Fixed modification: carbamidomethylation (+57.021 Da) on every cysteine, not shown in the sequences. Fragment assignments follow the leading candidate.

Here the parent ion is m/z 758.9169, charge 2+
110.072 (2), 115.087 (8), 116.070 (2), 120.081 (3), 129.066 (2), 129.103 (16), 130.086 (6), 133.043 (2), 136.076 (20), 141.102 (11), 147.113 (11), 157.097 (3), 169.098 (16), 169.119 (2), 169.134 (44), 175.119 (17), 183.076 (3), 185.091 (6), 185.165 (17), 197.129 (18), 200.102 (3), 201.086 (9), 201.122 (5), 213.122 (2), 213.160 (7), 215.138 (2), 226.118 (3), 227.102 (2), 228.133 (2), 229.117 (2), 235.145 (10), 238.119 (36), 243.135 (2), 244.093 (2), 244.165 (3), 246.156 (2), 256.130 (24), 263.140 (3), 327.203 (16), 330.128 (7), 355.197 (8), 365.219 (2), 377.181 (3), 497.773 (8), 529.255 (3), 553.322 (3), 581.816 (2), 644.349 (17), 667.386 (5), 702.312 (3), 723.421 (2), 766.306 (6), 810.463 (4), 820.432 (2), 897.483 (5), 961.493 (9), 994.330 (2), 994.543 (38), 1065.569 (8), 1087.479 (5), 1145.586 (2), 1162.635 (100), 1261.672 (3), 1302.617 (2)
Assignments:
110.072 Imm-H
141.102 int(PA-CO)
157.097 int(SP-CO)
169.098 int(PA)
169.134 int(PV-CO)
175.119 y1
185.091 int(SP)
197.129 int(PV)
228.133 a3
238.119 b3-H2O
256.130 b3
327.203 a4
355.197 b4
365.219 int(PVPA)
497.773 y10++
553.322 y5
581.816 y12++
723.421 y7
810.463 y8
897.483 y9
994.543 y10
1065.569 y11
1145.586 y12-NH3
1162.635 y12
Peptide call: ASPVPAPSSGLHAAVR 0.98
Modified residues: none
Elemental formula: C66H109N21O20
Explained intensity: 64%
Backbone bonds with an ion: 9 of 15
Taxon: Homo sapiens

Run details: This sample is of Homo sapiens origin. Sample conditions: material: cell line; strain: CAOV3. Protein cleavage by trypsin. MS2 fragmentation method: HCD.